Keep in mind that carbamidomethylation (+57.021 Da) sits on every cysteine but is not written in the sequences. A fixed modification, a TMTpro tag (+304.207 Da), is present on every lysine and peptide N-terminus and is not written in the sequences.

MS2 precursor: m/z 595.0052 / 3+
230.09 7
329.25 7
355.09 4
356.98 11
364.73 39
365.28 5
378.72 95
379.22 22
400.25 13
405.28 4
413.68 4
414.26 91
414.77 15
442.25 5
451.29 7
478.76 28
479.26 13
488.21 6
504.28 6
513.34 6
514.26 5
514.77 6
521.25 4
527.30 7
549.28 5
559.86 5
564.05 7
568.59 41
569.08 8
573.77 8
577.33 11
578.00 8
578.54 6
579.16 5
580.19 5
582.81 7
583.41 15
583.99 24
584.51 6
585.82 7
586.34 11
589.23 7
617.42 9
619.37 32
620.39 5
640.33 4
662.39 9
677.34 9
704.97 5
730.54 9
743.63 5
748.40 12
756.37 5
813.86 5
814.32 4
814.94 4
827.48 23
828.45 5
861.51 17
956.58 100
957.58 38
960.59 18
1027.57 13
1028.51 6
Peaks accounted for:
504.28: y4
617.42: y5
730.54: y6
956.58: y8
478.76: y8²⁺
1027.57: y9
582.81: y10²⁺
619.37: b4
756.37: b5
378.72: b5²⁺
827.48: b6
414.26: b6²⁺
527.30: b8²⁺
583.99: b9²⁺
640.33: b10²⁺
704.97: b11²⁺
620.39: b4 13C
828.45: b6 13C
957.58: y8 13C
1028.51: y9 13C
Interpretation: VGTGHAPELIELSR
Reliability: 99%
Modified residues: only the fixed ones; Calculated monoisotopic mass: 1781.9960 Da; Error: -1.3 ppm; Protein match: Methionine aminopeptidase (map, A0A291QEH5); Location: 113-126; Protein's organism: Streptomyces formicae; Specificity: one end was not made by the enzyme

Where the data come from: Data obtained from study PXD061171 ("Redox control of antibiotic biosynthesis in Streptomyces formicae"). Sampled organism(s): Streptomyces formicae. Sample details: material: whole-cell biomass; medium: SFM agar; time: 5 days growth. Digestion protease: trypsin. The instrument in this experiment was Orbitrap Eclipse; ions were fragmented by CID. Fragment tolerance: 0.5 m/z.